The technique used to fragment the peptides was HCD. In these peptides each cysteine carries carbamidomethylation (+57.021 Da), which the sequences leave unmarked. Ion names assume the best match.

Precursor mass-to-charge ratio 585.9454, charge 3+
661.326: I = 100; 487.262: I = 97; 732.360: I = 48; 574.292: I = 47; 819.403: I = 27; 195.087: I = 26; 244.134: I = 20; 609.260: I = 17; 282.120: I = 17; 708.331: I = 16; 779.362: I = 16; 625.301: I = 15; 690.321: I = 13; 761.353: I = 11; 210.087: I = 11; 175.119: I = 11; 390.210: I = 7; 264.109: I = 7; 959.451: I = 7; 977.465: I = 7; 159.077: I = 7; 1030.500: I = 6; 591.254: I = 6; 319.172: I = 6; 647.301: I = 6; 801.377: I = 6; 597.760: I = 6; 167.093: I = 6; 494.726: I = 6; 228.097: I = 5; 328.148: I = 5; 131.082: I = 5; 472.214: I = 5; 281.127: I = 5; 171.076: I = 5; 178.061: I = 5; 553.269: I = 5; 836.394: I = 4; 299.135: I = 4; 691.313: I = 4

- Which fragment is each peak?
  175.12 (y1), 319.17 (y3), 390.21 (y4), 487.26 (y5), 244.13 (y5++), 574.29 (y6), 661.33 (y7), 732.36 (y8), 819.40 (y9), 977.47 (y11), 195.09 (b2), 282.12 (b3), 609.26 (b6), 708.33 (b7), 779.36 (b8), 836.39 (b9), 801.38 (y9-H2O), 959.45 (y11-H2O), 1030.50 (y12-H2O), 264.11 (b3-H2O), 591.25 (b6-H2O), 690.32 (b7-H2O), 761.35 (b8-H2O), 167.09 (a2), 131.08 (internal-GT-CO), 159.08 (internal-GT), 328.15 (internal-PTE)

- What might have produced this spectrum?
  GHSPTEVAGTSASSPAGSR
Posterior probability: 99%